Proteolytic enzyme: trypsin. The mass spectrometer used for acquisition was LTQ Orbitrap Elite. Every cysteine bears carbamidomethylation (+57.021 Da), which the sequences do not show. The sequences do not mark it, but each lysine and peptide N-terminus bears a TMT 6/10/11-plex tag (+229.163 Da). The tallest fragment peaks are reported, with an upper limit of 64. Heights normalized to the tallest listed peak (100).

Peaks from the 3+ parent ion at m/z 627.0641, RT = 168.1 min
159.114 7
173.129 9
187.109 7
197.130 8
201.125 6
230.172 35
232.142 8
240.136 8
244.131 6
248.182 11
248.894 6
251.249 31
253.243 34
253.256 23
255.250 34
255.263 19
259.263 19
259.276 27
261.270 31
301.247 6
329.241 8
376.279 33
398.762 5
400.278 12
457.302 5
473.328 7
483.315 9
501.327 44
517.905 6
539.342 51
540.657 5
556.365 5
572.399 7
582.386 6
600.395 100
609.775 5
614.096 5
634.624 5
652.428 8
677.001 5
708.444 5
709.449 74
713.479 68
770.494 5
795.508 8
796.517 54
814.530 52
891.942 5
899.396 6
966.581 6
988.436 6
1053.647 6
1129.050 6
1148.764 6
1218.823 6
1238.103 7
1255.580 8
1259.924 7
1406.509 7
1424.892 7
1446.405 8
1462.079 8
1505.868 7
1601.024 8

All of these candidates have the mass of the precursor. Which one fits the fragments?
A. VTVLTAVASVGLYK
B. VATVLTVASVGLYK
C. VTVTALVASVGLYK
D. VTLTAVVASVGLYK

It's B: VATVLTVASVGLYK. Tally of matched b and y ions: 7 for A, 11 for B, 7 for C and 7 for D.

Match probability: 0.99
Peak labels:
| m/z | ion |
|---|---|
| 376.279 | y1 +K |
| 539.342 | y2 +Y |
| 652.428 | y3 +L |
| 709.449 | y4 +G |
| 966.581 | y7 +ASV |
| 329.241 | b1 +V |
| 400.278 | b2 +A |
| 501.327 | b3 +T |
| 600.395 | b4 +V |
| 713.479 | b5 +L |
| 814.530 | b6 +T |
| 483.315 | b3-H2O |
| 582.386 | b4-H2O |
| 796.517 | b6-H2O |
| 301.247 | a1 |
| 473.328 | a3 |
| 572.399 | a4 |
| 159.114 | SV-CO internal |
| 173.129 | TV-CO internal |
| 187.109 | SV internal |
| 201.125 | TV internal |
| 244.131 | SVG internal |
| 230.172 | tag ion |